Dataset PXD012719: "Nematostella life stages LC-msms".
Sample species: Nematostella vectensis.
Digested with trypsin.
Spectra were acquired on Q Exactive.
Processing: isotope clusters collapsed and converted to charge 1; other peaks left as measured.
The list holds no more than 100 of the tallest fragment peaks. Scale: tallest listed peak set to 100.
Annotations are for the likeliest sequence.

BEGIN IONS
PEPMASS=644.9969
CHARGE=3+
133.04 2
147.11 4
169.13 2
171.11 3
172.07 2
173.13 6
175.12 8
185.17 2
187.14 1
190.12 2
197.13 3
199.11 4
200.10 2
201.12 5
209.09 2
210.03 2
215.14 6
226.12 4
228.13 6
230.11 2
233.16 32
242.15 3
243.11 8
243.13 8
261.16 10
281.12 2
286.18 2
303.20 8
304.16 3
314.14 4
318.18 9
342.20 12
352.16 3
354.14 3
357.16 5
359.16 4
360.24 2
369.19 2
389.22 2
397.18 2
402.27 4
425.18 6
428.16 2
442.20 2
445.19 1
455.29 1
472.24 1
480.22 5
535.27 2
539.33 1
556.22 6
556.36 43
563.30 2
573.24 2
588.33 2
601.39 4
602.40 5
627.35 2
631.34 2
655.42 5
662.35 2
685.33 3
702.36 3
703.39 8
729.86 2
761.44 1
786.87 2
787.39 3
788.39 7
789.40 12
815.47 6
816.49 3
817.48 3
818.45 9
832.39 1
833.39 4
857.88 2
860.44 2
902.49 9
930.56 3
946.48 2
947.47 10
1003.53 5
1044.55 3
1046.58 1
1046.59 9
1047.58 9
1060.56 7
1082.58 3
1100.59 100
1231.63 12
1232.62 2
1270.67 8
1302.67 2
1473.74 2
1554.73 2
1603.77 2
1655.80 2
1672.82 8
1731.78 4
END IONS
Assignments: {"133.04": "imm(C(cam))", "169.13": "int. VP-CO", "171.11": "int. LG", "172.07": "int. GN", "175.12": "y1+", "197.13": "int. VP", "199.11": "int. PT", "200.10": "int. GAA", "233.16": "a2+", "242.15": "int. LGA", "243.11": "int. AGN", "261.16": "b2+", "314.14": "int. AAGN", "318.18": "b3+", "357.16": "int. C[Carbamidomethyl]VP", "360.24": "y2+", "389.22": "b4+", "539.33": "y4-NH3+", "556.36": "y4+", "655.42": "y5+", "685.33": "b8-NH3+", "702.36": "b8+", "833.39": "b9+", "902.49": "y7+", "1003.53": "y8+", "1082.58": "y9-H2O+", "1100.59": "y9+", "1231.63": "y10+", "1302.67": "y11+", "1473.74": "y13+", "1655.80": "y16-NH3+", "1672.82": "y16+"}
First choice: FLGAAGNAMPTSC[Carbamidomethyl]VPVK[Carbamidomethyl]R
Chance of being right: 0.90
Molecular formula: C83H137N25O24S2
Calculated monoisotopic mass: 1931.9710 Da
Error: -1.1 ppm
Explained intensity: 53%
Backbone bonds with an ion: 13 of 17
Precursor neutral mass: 1931.969 Da
Stretches of unproven order: F1-L2, G6-N7, S12-C13, P15-V16